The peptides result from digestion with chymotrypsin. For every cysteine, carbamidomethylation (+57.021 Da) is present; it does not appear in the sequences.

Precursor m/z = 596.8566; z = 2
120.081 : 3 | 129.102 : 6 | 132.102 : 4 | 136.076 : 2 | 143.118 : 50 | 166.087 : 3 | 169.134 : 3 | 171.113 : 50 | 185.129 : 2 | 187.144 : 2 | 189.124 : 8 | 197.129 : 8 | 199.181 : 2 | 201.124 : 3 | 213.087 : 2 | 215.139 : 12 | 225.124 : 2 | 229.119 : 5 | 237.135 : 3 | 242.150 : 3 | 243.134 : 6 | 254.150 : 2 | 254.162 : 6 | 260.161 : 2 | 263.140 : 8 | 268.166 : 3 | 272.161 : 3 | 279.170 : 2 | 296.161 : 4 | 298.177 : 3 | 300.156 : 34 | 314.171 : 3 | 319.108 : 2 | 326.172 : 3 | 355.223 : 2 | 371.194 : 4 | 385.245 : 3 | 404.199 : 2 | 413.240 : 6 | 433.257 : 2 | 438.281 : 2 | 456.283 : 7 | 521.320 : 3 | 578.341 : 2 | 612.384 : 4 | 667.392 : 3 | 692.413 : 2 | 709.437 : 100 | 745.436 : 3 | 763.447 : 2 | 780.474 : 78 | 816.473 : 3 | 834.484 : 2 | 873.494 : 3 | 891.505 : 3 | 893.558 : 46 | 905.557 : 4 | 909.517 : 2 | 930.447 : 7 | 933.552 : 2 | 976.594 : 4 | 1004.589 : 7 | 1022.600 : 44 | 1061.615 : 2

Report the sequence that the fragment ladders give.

The neutral mass of the precursor (m/z 596.8566, 2+) is 1191.699 Da.

Beginning at water plus a proton (19.018), read the y ions from the C-terminus:
y1 132.102: +113.084 = L/I
y2 189.124: +57.022 = G
y3 260.161: +71.037 = A
y5 456.283: +196.122 = possibly P + V (order not shown)
y6 612.384: +156.101 = R
y7 709.437: +97.053 = P
y8 780.474: +71.037 = A
y9 893.558: +113.084 = L/I
y10 1022.600: +129.042 = E
The gap from the last y ion to the whole peptide (MH+) is 170.11, which corresponds to possibly A + V, or G + L/I (order not shown)

From a start of one proton (1.007), the b ions read from the N-terminal end:
b2 171.113: +170.106 = possibly A + V, or G + L/I (order not shown)
b3 300.156: +129.043 = E
b4 413.240: +113.084 = L/I
b(n) 834.484: +421.244 = a gap, not read here
b(n) 933.552: +99.068 = V
b(n) 1004.589: +71.037 = A
b(n) 1061.615: +57.026 = G
Delta (MH+ - H2O - last b): 113.08 = L/I

Between the cleavages of b 834.484 and y 456.283, by the precursor mass: 97.05 = P

These singly charged ions give only part of the sequence: [170.106]ELAPRPVAGL. Each L may be isoleucine.

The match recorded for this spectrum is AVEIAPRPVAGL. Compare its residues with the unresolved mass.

170.106: AV, 170.106 by calculation
Its calculated mass is 1191.698 Da, and the precursor gives 1191.699.

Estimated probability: 0.99
Explained peaks:
y7	709.437
y8	780.474
b2	171.113
a2	143.118
y9	893.558
y10	1022.600
b3	300.156
int(EI-CO)	215.139
int(PV)	197.129
y2	189.124
b10	1004.589
y5	456.283
int(EI)	243.134
int(PR)	254.162
b4	413.240
int(VE)	229.119
y6	612.384
y1	132.102
a10	976.594
int(EIA-H2O)	296.161
a9	905.557
int(PV-CO)	169.134
a3	272.161
int(VE-CO)	201.124
b8-H2O	816.473
int(EIA)	314.171
a4	385.245
int(PVA)	268.166
int(PRPVA)	521.320
y3-H2O	242.150
int(PRPVAG)	578.341
y8-NH3	763.447
y7-NH3	692.413
int(IAPR)	438.281
b8	834.484
int(EI-H2O)	225.124
y7 2+	355.223
b11	1061.615
int(IA)	185.129
y3	260.161
b9	933.552